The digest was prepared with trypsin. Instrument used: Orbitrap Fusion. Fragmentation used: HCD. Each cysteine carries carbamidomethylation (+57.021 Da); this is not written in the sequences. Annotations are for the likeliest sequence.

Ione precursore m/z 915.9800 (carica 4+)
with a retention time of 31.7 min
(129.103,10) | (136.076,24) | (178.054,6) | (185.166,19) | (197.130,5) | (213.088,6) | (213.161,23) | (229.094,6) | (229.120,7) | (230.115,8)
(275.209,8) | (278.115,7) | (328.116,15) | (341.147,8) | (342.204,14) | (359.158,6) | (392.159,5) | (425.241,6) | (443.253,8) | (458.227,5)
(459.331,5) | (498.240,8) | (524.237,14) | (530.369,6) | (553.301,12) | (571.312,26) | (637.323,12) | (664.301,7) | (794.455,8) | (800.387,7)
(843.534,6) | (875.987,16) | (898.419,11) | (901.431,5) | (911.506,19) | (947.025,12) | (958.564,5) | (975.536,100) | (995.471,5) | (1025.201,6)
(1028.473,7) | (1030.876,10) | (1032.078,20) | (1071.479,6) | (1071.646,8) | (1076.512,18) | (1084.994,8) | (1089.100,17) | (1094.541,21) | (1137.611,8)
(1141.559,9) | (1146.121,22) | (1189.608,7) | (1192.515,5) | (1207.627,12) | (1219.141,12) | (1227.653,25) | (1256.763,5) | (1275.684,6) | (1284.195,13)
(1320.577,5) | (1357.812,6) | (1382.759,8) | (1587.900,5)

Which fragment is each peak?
{"275.209": "y2", "459.331": "y4", "530.369": "y5", "843.534": "y8", "958.564": "y9", "1071.646": "y10", "1256.763": "y12", "1357.812": "y13", "1587.900": "y15", "794.455": "y15^2", "875.987": "y16^2", "911.506": "y17^2", "947.025": "y18^2", "975.536": "y19^2", "1032.078": "y20^2", "1089.100": "y21^2", "1146.121": "y22^2", "1227.653": "y23^2", "1284.195": "y24^2", "1030.876": "y29^3", "213.161": "b2", "342.204": "b3", "443.253": "b4", "571.312": "b5", "898.419": "b8", "995.471": "b9", "1094.541": "b10", "1207.627": "b11", "129.103": "y1-H2O", "1137.611": "y22-NH3^2", "1219.141": "y23-NH3^2", "1275.684": "y24-NH3^2", "425.241": "b4-H2O", "553.301": "b5-H2O", "1189.608": "b11-H2O", "185.166": "a2", "197.130": "PV internal", "213.088": "PD internal", "229.094": "NN internal", "229.120": "LD internal", "230.115": "TQ internal", "278.115": "YN internal", "328.116": "PDD internal", "341.147": "QPD internal", "359.158": "ETQ internal", "392.159": "YNN internal", "524.237": "PDDPV internal", "637.323": "PDDPVL internal", "136.076": "imm Y"}

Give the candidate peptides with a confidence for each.
VLETQPDDPVLYNNLGAAYTETGKLDEAIAALKK, probability 0.99

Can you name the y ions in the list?
y2, y4, y5, y8, y9, y10, y12, y13, y15, y16, y17, y18, y19, y20, y21, y22, y23, y24 and y29.

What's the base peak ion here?
The signal at m/z 975.536 is annotated y19^2: the last 19 residues (GAAYTETGKLDEAIAALKK), charge 2+.

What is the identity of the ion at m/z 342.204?
mz=342.204; ion=b3; description=the first 3 residues (VLE), charge 1+

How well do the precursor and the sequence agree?
Computed m/z 915.9806, giving -0.7 ppm error.